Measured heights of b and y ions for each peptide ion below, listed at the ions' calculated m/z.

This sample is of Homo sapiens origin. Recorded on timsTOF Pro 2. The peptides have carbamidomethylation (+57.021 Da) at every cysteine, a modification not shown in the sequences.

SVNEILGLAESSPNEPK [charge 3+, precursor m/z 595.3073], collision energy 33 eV
373.208 999 y3
430.193 504 b4
584.304 583 y5
671.336 556 y6
713.383 532 b7
758.368 742 y7
799.407 448 y15 2+
958.448 471 y9

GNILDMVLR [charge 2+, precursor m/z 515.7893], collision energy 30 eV
285.156 810 b3
398.240 336 b4
518.312 342 y4
633.339 999 y5
746.423 318 y6
859.507 127 y7

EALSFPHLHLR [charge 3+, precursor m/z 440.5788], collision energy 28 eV
288.203 391 y2
314.171 402 b3
338.206 999 y5 2+
386.732 279 y6 2+
425.262 311 y3
460.267 350 y7 2+
503.783 326 y8 2+
538.346 323 y4
675.405 320 y5
772.458 273 y6